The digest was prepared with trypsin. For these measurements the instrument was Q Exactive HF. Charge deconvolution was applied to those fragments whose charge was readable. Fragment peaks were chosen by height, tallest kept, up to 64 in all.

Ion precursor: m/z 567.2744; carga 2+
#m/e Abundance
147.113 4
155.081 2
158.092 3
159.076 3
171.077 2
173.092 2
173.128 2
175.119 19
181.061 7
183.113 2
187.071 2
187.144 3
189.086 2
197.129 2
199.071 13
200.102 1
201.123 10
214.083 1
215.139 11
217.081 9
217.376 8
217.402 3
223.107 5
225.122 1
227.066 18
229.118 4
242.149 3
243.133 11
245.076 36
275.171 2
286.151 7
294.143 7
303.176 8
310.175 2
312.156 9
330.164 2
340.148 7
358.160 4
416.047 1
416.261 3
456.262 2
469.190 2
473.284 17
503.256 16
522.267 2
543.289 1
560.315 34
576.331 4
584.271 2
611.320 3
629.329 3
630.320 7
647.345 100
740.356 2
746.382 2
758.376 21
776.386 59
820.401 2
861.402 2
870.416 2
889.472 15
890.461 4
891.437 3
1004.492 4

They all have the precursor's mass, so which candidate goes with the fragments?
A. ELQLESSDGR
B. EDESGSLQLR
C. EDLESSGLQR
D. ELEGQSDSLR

EDLESSGLQR, choice C.

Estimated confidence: 99%
Interpreted peaks:
175.119 y1
303.176 y2
416.261 y3
473.284 y4
560.315 y5
647.345 y6
776.386 y7
889.472 y8
1004.492 y9
245.076 b2
358.160 b3
158.092 y1-NH3
286.151 y2-NH3
543.289 y5-NH3
629.329 y6-H2O
630.320 y6-NH3
758.376 y7-H2O
227.066 b2-H2O
340.148 b3-H2O
469.190 b4-H2O
217.081 a2
330.164 a3
201.123 int DL-CO
215.139 int LE-CO
225.122 int LE-H2O
229.118 int DL
242.149 int LQ
243.133 int LE